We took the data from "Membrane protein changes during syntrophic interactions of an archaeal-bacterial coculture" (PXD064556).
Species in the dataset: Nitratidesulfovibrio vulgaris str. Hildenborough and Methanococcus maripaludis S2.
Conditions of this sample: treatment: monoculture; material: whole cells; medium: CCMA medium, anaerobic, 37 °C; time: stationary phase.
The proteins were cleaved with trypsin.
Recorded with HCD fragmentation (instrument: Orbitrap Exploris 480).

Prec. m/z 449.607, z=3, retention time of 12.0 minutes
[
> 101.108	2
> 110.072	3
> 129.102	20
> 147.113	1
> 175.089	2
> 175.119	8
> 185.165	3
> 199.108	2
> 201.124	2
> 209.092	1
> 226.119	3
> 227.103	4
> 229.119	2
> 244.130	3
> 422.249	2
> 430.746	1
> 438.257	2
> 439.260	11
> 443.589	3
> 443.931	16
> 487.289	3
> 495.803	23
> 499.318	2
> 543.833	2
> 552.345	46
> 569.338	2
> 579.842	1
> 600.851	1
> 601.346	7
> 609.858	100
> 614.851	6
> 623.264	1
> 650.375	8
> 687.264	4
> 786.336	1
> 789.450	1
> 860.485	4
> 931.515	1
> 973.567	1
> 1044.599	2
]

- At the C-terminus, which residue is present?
  That is arginine (R).

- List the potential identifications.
  1. KDIIARPQHLR - high, 99%

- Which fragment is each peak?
  101.108 = a1+ | 110.072 = immonium H | 175.119 = y1+ | 201.124 = internal-DI-CO | 226.119 = b2-H2O+ | 227.103 = b2-NH3+ | 229.119 = internal-DI | 244.130 = b2+ | 430.746 = y7-NH3++ | 439.260 = y7++ | 443.931 = precursor-NH3+++ | 487.289 = y8-NH3++ | 495.803 = y8++ | 543.833 = y9-NH3++ | 552.345 = y9++ | 600.851 = y10-H2O++ | 601.346 = y10-NH3++ | 609.858 = y10++ | 650.375 = y5+ | 789.450 = y6-NH3+ | 860.485 = y7-NH3+ | 973.567 = y8-NH3+